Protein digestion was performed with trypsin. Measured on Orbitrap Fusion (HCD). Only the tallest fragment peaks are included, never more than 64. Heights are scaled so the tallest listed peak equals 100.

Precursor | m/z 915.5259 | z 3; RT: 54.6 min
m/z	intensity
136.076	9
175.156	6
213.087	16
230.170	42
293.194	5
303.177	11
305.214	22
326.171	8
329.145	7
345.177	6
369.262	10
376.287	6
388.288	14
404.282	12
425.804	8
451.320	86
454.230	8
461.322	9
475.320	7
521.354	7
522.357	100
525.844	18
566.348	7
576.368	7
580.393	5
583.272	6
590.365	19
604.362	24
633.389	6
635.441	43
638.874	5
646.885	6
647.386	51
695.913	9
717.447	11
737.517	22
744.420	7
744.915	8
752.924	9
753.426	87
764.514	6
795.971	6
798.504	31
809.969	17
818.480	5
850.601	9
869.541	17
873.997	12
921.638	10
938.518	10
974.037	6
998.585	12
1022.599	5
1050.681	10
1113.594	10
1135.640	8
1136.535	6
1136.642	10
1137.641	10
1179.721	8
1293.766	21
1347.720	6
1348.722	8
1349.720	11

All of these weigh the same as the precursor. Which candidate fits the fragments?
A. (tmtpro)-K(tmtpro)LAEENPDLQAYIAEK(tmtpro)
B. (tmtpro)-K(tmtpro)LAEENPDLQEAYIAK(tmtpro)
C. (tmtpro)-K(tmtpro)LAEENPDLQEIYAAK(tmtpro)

B fits best.

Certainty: 0.99
Annotated peaks: imm. Y = 136.08; PD internal = 213.09; whole tag = 305.21; PDL internal = 326.17; QEA internal = 329.15; b1++ = 369.26; b2++ = 425.80; y1 = 451.32; PDLQ internal = 454.23; b3++ = 461.32; y2 = 522.36; b4++ = 525.84; PDLQE internal = 583.27; b5++ = 590.37; y3 = 635.44; b6-NH3++ = 638.87; b6++ = 647.39; b7++ = 695.91; b1 = 737.52; b8-H2O++ = 744.42; b8-NH3++ = 744.92; b8++ = 753.43; y4 = 798.50; b9++ = 809.97; b2 = 850.60; y5 = 869.54; b10++ = 874.00; b3 = 921.64; b11++ = 938.52; b12++ = 974.04; y6 = 998.59; b4 = 1050.68; b5 = 1179.72; b6 = 1293.77